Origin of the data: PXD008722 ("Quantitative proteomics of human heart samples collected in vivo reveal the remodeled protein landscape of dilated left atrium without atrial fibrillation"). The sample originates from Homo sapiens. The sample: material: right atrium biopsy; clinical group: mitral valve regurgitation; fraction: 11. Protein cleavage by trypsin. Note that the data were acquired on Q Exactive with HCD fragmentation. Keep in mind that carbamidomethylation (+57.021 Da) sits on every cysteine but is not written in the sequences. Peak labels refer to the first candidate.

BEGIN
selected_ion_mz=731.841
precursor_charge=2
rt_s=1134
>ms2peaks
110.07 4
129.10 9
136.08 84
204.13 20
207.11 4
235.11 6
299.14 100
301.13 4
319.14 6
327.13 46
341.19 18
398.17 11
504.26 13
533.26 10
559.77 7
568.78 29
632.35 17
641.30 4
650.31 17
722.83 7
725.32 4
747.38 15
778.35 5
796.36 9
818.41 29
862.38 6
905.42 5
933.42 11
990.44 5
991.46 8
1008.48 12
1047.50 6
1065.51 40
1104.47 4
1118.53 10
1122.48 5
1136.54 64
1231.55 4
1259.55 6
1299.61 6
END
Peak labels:
204.13 y2 +GK
341.19 y3 +H
504.26 y4 +Y
632.35 y5 +K
747.38 y6 +D
818.41 y7 +A
1008.48 y8 +W[Trp->Kynurenin]
1065.51 y9 +G
533.26 y9++
1136.54 y10 +A
568.78 y10++
1299.61 y11 +Y
650.31 y11++
327.13 b2 +YY
398.17 b3 +A
1122.48 b9
1259.55 b10 +H
129.10 y1-H2O
991.46 y8-NH3
1047.50 y9-H2O
1118.53 y10-H2O
559.77 y10-H2O++
641.30 y11-H2O++
1104.47 b9-H2O
299.14 a2
1231.55 a10
722.83 p-H2O++
207.11 YA-CO internal
235.11 YA internal
301.13 YH internal
319.14 AGW[Trp->Kynurenin] internal
110.07 Imm-H
136.08 Imm-Y
Proposed peptides:
- YYAGW[Trp->Kynurenin]ADKYHGK - strong, 90%
Mods: oxidation to kynurenine on W5
Molecular formula: C69H91N17O19
Theoretical neutral mass: 1461.6677 Da
Bonds covered: 10 of 11
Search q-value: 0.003
Protein: Aldehyde dehydrogenase, mitochondrial (ALDH2, P05091)
Position in protein: 148-159
Taxon: Homo sapiens
Precursor neutral mass: 1461.667 Da